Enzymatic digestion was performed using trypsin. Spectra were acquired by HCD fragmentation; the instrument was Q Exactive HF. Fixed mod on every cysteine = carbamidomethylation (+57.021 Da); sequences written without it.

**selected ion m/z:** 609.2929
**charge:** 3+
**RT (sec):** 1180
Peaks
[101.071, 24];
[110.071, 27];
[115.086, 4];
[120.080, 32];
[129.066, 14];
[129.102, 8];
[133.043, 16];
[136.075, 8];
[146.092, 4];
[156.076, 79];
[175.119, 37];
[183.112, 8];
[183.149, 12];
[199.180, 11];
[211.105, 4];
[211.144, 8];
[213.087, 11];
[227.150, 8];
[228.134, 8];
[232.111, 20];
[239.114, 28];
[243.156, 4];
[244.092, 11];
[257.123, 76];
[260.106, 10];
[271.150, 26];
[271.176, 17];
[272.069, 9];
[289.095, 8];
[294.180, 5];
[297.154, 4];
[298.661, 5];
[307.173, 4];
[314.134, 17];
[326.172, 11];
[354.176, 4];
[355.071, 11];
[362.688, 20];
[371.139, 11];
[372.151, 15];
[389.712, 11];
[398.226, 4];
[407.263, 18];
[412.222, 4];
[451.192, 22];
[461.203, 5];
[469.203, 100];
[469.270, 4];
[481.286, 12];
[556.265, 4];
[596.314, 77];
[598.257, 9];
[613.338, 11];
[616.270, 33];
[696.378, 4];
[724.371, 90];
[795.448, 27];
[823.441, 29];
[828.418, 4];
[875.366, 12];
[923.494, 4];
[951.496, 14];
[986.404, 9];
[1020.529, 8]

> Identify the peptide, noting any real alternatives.
- GGRPLDQVQCVFPDTH (99%)

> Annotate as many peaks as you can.
ion	m/z
imm Q	101.07
imm H	110.07
imm F	120.08
y2 2+	129.07
imm C(cam)	133.04
y1	156.08
int PL-CO	183.15
int PL	211.14
int PD	213.09
int QV	228.13
int CV-CO	232.11
y2-H2O	239.11
a3	243.16
int DQ	244.09
y2	257.12
int CV	260.11
b3	271.15
int QC	289.10
b6 2+	298.66
int PDT	314.13
int PLD	326.17
b7-NH3 2+	354.18
b7 2+	362.69
y3	372.15
b8 2+	412.22
y4-H2O	451.19
int FPDT	461.20
y4	469.20
b5	481.29
b10 2+	556.27
b6	596.31
y5-H2O	598.26
y5	616.27
a7	696.38
b7	724.37
a8	795.45
b8	823.44
y7	875.37
b9	951.50
y8-NH3	986.40